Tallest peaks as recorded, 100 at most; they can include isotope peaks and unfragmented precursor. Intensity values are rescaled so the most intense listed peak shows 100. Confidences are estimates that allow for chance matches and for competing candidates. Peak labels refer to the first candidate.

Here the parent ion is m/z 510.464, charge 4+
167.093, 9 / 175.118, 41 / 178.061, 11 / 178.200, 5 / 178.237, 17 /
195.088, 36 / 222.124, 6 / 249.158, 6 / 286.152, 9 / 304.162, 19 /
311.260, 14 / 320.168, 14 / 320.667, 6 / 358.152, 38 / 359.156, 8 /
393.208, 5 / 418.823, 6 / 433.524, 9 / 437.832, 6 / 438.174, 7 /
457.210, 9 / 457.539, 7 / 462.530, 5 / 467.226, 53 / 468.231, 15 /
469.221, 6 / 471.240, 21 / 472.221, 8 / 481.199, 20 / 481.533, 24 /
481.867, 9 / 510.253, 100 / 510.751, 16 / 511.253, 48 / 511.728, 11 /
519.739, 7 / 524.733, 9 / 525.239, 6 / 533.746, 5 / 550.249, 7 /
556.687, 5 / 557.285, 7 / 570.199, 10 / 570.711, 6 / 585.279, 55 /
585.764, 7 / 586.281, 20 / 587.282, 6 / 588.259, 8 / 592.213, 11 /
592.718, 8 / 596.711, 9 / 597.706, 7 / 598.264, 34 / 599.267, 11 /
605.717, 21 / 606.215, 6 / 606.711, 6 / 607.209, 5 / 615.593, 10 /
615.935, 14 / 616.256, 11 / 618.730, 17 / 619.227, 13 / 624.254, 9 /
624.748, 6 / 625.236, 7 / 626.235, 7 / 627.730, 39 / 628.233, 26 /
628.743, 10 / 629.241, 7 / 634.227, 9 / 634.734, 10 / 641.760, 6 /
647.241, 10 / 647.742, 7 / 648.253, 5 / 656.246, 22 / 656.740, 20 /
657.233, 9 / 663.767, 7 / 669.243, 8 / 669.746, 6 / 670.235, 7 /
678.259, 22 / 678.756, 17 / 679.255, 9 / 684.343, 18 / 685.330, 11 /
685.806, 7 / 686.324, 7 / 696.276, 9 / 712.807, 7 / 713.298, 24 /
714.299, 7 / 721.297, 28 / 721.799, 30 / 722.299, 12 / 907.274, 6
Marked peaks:
| m/z | ion |
|---|---|
| 175.118 | y1 |
| 304.162 | y2 |
| 467.226 | y3 |
| 598.264 | y4 |
| 713.298 | y5 |
| 556.687 | y8(2+) |
| 592.213 | y9(2+) |
| 627.730 | y10(2+) |
| 678.259 | y11(2+) |
| 195.088 | b2 |
| 358.152 | b3 |
| 471.240 | b4 |
| 585.279 | b5 |
| 684.343 | b6 |
| 393.208 | b7(2+) |
| 663.767 | b12(2+) |
| 721.297 | b13(2+) |
| 286.152 | y2-H2O |
| 696.276 | y5-NH3 |
| 618.730 | y10-H2O(2+) |
| 669.243 | y11-H2O(2+) |
| 167.093 | a2 |
| 557.285 | a5 |
| 359.156 | b3 isotope |
| 468.231 | y3 isotope |
| 586.281 | b5 isotope |
| 587.282 | b5 2nd isotope |
| 592.718 | y9(2+) isotope |
| 599.267 | y4 isotope |
| 619.227 | y10-H2O(2+) isotope |
| 628.233 | y10(2+) isotope |
| 669.746 | y11-H2O(2+) isotope |
| 678.756 | y11(2+) isotope |
| 679.255 | y11(2+) 2nd isotope |
| 714.299 | y5 isotope |
| 721.799 | b13(2+) isotope |
| 722.299 | b13(2+) 2nd isotope |
Candidate sequences:
1. GHYLNVTAATMEDMYER plus a calcium ion in place of two protons (+37.947 Da), site not determined (90%)
Precursor neutral mass: 2037.827 Da

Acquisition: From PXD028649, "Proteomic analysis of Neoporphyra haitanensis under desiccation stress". The sample was obtained from Pyropia haitanensis. Conditions of this sample: material: thalli; treatment: desiccation to 5% relative water content. Proteolysis: trypsin. Instrument = Orbitrap Fusion Lumos; fragmentation = HCD.